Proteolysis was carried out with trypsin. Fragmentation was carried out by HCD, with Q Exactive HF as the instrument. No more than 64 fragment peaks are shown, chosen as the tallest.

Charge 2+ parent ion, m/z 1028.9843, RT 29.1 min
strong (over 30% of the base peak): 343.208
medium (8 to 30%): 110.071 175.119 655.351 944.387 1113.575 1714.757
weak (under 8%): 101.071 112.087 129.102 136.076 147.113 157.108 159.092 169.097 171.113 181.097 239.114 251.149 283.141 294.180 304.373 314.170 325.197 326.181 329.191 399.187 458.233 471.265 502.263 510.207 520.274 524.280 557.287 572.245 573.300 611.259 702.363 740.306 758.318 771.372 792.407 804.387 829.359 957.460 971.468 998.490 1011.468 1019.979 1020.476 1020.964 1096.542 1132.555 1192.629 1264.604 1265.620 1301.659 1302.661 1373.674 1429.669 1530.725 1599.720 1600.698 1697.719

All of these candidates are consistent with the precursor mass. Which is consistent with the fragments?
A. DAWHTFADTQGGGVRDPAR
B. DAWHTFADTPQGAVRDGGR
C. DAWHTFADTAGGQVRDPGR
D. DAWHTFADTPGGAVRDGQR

A; DAWHTFADTQGGGVRDPAR.

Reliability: 99%
Peak assignments: y(1) (175.119) | y(3) (343.208) | y(4) (458.233) | y(11) (1113.575) | y(11) 2+ (557.287) | y(18) 2+ (971.468) | b(4) (510.207) | b(5) (611.259) | b(6) (758.318) | b(7) (829.359) | b(8) (944.387) | b(15) (1599.720) | b(16) (1714.757) | y(1)-H2O (157.108) | y(3)-H2O (325.197) | y(3)-NH3 (326.181) | y(11)-NH3 (1096.542) | y(14)-NH3 (1429.669) | y(15)-NH3 (1530.725) | b(6)-H2O (740.306) | b(16)-NH3 (1697.719) | prec-H2O 2+ (1019.979) | prec-NH3 2+ (1020.476) | int(PA) (169.097) | int(HT) (239.114) | imm Q (101.071) | imm H (110.071) | imm R-NH3 (112.087) | imm W (159.092)